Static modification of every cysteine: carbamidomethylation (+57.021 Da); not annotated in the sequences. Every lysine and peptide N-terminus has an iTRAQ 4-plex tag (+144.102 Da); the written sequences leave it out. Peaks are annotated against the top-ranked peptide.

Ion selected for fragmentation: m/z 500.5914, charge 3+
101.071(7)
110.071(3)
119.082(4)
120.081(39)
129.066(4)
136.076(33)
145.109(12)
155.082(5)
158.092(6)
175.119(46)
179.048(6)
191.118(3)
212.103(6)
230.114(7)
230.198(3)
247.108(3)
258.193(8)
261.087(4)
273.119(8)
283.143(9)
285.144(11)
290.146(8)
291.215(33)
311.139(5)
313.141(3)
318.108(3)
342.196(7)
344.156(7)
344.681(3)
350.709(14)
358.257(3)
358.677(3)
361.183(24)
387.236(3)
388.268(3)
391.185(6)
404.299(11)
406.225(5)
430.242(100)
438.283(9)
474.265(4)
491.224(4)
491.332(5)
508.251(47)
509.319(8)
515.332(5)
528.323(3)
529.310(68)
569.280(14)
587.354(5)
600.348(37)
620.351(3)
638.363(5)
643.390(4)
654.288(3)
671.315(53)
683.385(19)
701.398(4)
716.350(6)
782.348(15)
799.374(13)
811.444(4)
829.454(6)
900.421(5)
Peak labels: 175.119 is y1; 290.146 is y2; 361.183 is y3; 508.251 is y4; 671.315 is y5; 799.374 is y6; 900.421 is y7; 258.193 is b1; 430.242 is b3; 529.310 is b4; 600.348 is b5; 701.398 is b6; 829.454 is b7; 158.092 is y1-NH3; 273.119 is y2-NH3; 344.156 is y3-NH3; 491.224 is y4-NH3; 654.288 is y5-NH3; 782.348 is y6-NH3; 391.185 is y6-H2O²⁺; 683.385 is b6-H2O; 811.444 is b7-H2O; 230.198 is a1; 212.103 is TQ-H2O internal; 230.114 is TQ internal; 283.143 is YF-CO internal; 311.139 is YF internal; 101.071 is imm Q; 120.081 is imm F; 136.076 is imm Y; 145.109 is intact tag
Possible identities:
1) IGDVATQYFADR (near certain, 99%)
Modifications: only the fixed ones | Calculated mass: 1498.7538 Da | Precursor mass error: -0.9 ppm | Share of listed intensity explained: 75% | Bonds covered: 10 of 11 | Observed mass: 1498.752 Da | Termini: one end was not made by the enzyme | Order not shown by the fragments: G2-D3

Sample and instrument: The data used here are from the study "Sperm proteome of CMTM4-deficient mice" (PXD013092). Sample species: Mus musculus. Experimental condition: material: sperm; itraq mix: Cmtm4 knockout and wild type. Digestion was done with trypsin. The spectra were recorded on Q Exactive.